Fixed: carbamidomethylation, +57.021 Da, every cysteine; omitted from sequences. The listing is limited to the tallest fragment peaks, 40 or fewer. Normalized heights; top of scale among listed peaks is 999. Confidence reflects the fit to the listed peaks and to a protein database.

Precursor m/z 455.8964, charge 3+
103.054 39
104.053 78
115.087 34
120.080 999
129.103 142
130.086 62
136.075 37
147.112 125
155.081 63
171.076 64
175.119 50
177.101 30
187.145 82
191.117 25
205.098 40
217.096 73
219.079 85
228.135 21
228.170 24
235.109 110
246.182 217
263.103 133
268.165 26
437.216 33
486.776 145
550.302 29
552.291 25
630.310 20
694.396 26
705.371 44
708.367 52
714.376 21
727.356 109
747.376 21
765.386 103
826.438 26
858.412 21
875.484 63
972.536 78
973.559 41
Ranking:
1. FDMPGLSKEDVK | 99%
Formula: C60H96N14O20S
Error: +2.0 ppm
Explained intensity: 69%
Bonds covered: 6 of 11
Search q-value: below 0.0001
Precursor neutral mass: 1364.667 Da
Order taken from the database: F1-D2, G5-L6, S7-D10
Matched peaks: 147.112 -> y1 | 246.182 -> y2 | 705.371 -> y6 | 875.484 -> y8 | 972.536 -> y9 | 486.776 -> y9^2 | 552.291 -> y10^2 | 263.103 -> b2 | 129.103 -> y1-H2O | 130.086 -> y1-NH3 | 228.170 -> y2-H2O | 858.412 -> b8-H2O | 235.109 -> a2 | 155.081 -> int(PG) | 268.165 -> int(PGL) | 104.053 -> M immonium | 120.080 -> F immonium

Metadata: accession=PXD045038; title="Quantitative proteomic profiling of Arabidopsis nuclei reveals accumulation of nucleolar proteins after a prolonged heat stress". The sample is from Arabidopsis thaliana. Conditions of this sample: strain: Col-0; material: seedling nuclei; time: 15-day-old seedlings; medium: MS medium with 1% sucrose; extract: nuclear protein extract. Peptides were generated by digestion with trypsin. Spectrometer: Q Exactive Plus.